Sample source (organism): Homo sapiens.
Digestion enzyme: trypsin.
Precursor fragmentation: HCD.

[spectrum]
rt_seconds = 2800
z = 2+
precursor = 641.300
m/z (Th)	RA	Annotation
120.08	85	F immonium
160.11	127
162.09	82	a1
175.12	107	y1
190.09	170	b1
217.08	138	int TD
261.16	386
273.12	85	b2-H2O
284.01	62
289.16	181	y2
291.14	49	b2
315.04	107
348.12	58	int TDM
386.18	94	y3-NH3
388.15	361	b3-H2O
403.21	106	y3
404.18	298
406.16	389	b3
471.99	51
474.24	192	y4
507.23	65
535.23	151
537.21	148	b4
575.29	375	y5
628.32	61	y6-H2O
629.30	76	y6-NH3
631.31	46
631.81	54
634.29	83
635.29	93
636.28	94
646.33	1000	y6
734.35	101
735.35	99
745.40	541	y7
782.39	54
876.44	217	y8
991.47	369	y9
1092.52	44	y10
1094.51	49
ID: [+42.0106]-FTDMVATANNR
Match confidence: 0.99
Mods: acetylation on the N-terminus; Calculated mass: 1280.5819 Da; Matched intensity: 72%; Bonds covered: 10 of 10; Species: Homo sapiens; Observed mass: 1280.585 Da; Stretches of unproven order: none